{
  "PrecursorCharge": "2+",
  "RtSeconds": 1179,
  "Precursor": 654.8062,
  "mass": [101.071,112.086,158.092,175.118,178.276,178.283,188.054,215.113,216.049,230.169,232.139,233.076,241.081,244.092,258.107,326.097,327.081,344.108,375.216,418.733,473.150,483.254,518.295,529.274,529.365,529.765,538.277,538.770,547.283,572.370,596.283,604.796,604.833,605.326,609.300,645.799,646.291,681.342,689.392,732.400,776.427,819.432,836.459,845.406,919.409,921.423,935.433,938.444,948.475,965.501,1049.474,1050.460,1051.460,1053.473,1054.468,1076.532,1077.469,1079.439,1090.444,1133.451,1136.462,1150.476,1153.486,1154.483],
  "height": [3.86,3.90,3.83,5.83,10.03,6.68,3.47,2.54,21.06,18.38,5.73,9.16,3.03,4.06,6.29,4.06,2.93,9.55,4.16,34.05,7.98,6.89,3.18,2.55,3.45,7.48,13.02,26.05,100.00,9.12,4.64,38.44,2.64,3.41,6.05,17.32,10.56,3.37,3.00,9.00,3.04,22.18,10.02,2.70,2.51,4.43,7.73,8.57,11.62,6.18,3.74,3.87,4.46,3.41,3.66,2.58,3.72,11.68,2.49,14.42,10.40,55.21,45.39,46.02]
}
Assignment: unknown
Measured neutral mass: 1307.598 Da

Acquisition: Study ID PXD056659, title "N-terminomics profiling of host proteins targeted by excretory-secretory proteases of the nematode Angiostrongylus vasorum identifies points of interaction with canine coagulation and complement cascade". Organisms in this study: Canis lupus familiaris and Angiostrongylus vasorum. The sample was digested using trypsin. Mass spectrometer: Orbitrap Fusion Lumos. Fragmentation method: HCD.